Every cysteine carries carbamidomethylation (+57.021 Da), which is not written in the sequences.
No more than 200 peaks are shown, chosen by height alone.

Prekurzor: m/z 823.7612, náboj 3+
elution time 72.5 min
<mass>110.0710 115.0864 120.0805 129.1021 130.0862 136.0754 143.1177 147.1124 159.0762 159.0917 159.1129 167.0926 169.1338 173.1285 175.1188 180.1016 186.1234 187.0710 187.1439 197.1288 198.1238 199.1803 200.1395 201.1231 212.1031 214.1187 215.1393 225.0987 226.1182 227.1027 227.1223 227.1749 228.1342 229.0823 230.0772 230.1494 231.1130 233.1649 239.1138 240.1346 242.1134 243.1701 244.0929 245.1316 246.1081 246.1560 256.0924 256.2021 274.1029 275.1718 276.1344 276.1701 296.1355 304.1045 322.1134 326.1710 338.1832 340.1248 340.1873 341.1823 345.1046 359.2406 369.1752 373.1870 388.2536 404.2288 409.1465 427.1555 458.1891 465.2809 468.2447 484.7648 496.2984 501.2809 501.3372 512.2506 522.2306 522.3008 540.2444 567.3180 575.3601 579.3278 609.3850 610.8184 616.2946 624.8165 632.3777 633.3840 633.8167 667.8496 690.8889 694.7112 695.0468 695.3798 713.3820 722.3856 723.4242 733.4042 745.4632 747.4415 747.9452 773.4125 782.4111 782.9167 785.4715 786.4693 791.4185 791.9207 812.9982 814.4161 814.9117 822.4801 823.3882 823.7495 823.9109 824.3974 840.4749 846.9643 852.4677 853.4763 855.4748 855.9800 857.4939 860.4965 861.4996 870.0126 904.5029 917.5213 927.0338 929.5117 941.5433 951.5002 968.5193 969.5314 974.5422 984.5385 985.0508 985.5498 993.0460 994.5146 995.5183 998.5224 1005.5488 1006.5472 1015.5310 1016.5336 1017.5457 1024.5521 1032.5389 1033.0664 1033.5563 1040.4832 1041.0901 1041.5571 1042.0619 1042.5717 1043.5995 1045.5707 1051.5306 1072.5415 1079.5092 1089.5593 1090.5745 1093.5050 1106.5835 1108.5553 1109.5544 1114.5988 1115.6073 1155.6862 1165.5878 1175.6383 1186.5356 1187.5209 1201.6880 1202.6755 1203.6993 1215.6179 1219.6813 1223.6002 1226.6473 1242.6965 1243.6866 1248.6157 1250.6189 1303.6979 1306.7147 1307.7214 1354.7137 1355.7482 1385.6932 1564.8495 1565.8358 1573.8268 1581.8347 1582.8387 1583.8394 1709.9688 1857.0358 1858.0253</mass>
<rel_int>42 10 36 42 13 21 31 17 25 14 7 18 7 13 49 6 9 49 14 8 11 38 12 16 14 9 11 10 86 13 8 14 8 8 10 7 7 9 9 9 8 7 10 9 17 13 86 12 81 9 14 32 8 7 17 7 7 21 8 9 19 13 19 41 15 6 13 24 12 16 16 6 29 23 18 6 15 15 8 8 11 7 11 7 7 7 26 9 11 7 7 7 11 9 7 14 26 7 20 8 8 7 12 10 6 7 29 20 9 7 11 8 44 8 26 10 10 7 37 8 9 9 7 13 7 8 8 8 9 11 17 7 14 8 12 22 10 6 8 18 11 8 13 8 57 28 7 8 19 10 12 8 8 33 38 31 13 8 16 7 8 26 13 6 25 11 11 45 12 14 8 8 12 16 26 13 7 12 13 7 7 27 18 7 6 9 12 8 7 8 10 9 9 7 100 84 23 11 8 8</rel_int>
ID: DASIPQFKPEIQVYENIHLAR isolated at M+1 (leaning, 70%); DASIPQ[+0.9840]FKPEIQVYENIHLAR (doubtful, 15%)
Source protein: Lymphocyte antigen 6 complex locus protein G6f (LY6G6F, Q5SQ64) | Protein's organism: Homo sapiens
Fragment assignments (top candidate): imm(H) at 110.0710 | imm(F) at 120.0805 | imm(Y) at 136.0754 | a2 at 159.0762 | int(SI-CO) at 173.1285 | y1 at 175.1188 | b2 at 187.0710 | int(PQ-CO) at 198.1238 | int(QV-CO) at 200.1395 | int(SI) at 201.1231 | int(PQ) at 226.1182 | int(PE) at 227.1027 | int(PQ) 13C at 227.1223 | int(QV) at 228.1342 | int(EN) at 244.0929 | a3 at 246.1081 | y2 at 246.1560 | b3-H2O at 256.0924 | b3 at 274.1029 | int(QF) at 276.1344 | int(FK) at 276.1701 | int(PEI) at 340.1873 | y3 at 359.2406 | b4-H2O at 369.1752 | int(PQF) at 373.1870 | int(QFK) at 404.2288 | int(PEIQ) at 468.2447 | y4 at 496.2984 | int(PQFK) at 501.2809 | y5 at 609.3850 | y6 at 723.4242 | y13-H2O++ at 782.4111 | y13-H2O++ 13C at 782.9167 | y13++ at 791.4185 | y13++ 13C at 791.9207 | y7 at 852.4677 | y7 13C at 853.4763 | y14++ at 855.4748 | y14++ 13C at 855.9800 | y8 at 1015.5310 | y8 13C at 1016.5336 | y8 13C2 at 1017.5457 | y17++ at 1041.5571 | y17++ 13C at 1042.0619 | y17++ 13C2 at 1042.5717 | y9 at 1114.5988 | y9 13C at 1115.6073 | b11 at 1226.6473 | y11 at 1355.7482 | y13 at 1581.8347 | y13 13C at 1582.8387 | y13 13C2 at 1583.8394

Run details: Taxonomy: Homo sapiens. Sample details: clinical group: histologically normal; time: adult; material: platelets; extract: SDS-PAGE gel protein fractionation; method: gel fractionation, LTQ Orbitrap Elite; fraction: 20. The protein sample was treated with trypsin for digestion. Method used for fragmentation: HCD.